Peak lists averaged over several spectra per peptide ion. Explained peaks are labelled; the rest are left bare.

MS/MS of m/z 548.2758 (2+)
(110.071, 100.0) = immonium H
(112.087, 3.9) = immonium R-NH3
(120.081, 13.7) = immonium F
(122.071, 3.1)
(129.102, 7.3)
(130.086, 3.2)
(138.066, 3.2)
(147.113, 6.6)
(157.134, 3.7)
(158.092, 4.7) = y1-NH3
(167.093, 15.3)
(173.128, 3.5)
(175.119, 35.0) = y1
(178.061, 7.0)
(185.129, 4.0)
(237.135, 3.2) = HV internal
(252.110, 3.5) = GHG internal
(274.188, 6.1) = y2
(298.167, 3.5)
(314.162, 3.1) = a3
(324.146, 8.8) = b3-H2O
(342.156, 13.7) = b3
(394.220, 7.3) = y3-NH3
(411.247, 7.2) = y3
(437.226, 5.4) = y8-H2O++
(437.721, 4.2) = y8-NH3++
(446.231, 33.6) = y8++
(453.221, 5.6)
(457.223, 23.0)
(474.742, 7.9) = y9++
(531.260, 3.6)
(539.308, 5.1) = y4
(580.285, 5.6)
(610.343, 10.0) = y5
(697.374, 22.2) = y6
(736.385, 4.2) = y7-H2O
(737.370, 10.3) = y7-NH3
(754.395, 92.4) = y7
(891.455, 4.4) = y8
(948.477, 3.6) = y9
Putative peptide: FGHGSAQHVR
Est. probability: 0.99
Modifications: none | Formula: C47H70N18O13 | Calculated mass: 1094.5370 Da | Intensity explained: 81% | Bond coverage: 9 of 9

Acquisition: The sample comes from Escherichia coli. MS/MS fragmentation: HCD.